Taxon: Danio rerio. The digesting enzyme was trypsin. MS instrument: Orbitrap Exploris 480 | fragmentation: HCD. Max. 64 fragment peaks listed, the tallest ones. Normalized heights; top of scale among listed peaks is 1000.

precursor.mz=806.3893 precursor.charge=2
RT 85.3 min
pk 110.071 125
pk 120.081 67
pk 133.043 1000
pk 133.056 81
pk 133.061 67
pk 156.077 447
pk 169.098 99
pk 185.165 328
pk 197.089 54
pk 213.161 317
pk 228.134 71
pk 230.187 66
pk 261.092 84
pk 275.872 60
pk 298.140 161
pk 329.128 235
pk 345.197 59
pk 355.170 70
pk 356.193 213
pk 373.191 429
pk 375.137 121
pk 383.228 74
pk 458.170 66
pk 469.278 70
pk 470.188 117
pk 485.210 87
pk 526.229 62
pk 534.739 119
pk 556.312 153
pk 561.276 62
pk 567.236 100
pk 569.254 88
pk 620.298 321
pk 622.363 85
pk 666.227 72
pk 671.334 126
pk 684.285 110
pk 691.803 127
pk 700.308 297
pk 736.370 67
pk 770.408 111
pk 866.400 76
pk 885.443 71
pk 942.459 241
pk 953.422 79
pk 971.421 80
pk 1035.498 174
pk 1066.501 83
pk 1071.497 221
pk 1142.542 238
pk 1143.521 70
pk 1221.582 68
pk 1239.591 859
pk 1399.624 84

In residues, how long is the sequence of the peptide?
The peptide is 15 residues long.

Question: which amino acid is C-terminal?
Histidine (H).

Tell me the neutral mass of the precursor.
First m/z − 1.00728, then × 2: 1610.764 Da.

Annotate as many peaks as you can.
156.077 is y1, 356.193 is y3, 469.278 is y4, 556.312 is y5, 671.334 is y6, 770.408 is y7, 885.443 is y8, 942.459 is y9, 1071.497 is y10, 1142.542 is y11, 1239.591 is y12, 620.298 is y12^2+, 1399.624 is y13, 700.308 is y13^2+, 213.161 is b2, 373.191 is b3, 1221.582 is y12-H2O, 185.165 is a2, 345.197 is a3, 169.098 is internal PA, 298.140 is internal PAE, 329.128 is internal C(cam)PA, 458.170 is internal C(cam)PAE, 470.188 is internal PAEGD, 110.071 is imm(H), 133.043 is imm(C(cam))

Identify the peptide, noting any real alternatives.
VLC(cam)PAEGDVDSISIH (confidence 0.99)